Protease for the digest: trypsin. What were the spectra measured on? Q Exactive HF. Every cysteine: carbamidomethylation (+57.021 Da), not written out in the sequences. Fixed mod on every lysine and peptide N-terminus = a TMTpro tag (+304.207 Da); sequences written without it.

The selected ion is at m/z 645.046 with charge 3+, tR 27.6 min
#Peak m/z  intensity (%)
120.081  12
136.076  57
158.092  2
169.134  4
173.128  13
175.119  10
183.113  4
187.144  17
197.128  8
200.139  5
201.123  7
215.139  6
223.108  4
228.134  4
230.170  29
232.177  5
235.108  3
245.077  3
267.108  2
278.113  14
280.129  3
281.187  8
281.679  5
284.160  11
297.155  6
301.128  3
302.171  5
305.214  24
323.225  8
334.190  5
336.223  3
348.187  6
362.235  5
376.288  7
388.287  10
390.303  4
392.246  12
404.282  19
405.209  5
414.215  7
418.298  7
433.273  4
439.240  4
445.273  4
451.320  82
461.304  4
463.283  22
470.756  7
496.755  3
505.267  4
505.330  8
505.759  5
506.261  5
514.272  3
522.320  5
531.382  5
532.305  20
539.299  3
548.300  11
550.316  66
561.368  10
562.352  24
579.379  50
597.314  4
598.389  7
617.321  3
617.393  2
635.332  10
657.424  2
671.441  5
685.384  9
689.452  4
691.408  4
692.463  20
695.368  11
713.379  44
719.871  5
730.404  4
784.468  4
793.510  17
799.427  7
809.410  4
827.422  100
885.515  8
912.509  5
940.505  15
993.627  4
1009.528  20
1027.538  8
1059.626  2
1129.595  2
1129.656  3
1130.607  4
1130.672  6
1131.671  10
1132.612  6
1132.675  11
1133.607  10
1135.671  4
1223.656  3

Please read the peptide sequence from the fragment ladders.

Given a precursor m/z of 645.046 and a charge of 3+, the neutral mass equals 1932.116 Da.

The y-ion series, read from the C-terminus, with a start of 19.018 (water plus a proton):
y1 451.320: +432.302 = K(+304.21)
y2 579.379: +128.059 = Q
y3 692.463: +113.084 = L/I
y4 793.510: +101.047 = T
y6 993.627: +200.117 = a gap (could be L/I + S, or T + V, in either order)
Whole peptide (MH+) minus the last y ion: 939.50 = an open gap

b ladder, read from the N-terminal end, beginning with a proton (1.007):
b1 392.246: +391.239 = S with the terminal +304.21
b2 463.283: +71.037 = A
b3 550.316: +87.033 = S
b4 713.379: +163.063 = Y
b5 827.422: +114.043 = N
b6 940.505: +113.083 = L/I
b7 1027.538: +87.033 = S

The complement of y 793.510 lies 113.08 from b 1027.538: L/I

Matched to SASYNLSLTLQK, 1932.118 Da calc. These steps cannot tell L from I.

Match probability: 99%
Annotated peaks:
- 451.32: y1
- 579.38: y2
- 692.46: y3
- 793.51: y4
- 993.63: y6
- 392.25: b1
- 463.28: b2
- 550.32: b3
- 713.38: b4
- 827.42: b5
- 940.51: b6
- 1027.54: b7
- 561.37: y2-18
- 562.35: y2-17
- 281.68: y2-17^2+
- 445.27: b2-18
- 532.31: b3-18
- 695.37: b4-18
- 809.41: b5-18
- 1009.53: b7-18
- 1223.66: b9-18
- 522.32: a3
- 685.38: a4
- 799.43: a5
- 912.51: a6
- 173.13: internal LS-28
- 183.11: internal LS-18
- 187.14: internal LT-28
- 197.13: internal LT-18
- 200.14: internal NL-28
- 201.12: internal LS
- 215.14: internal LT
- 228.13: internal NL
- 278.11: internal YN
- 284.16: internal SLT-18
- 302.17: internal SLT
- 136.08: imm(Y)
- 305.21: tag ion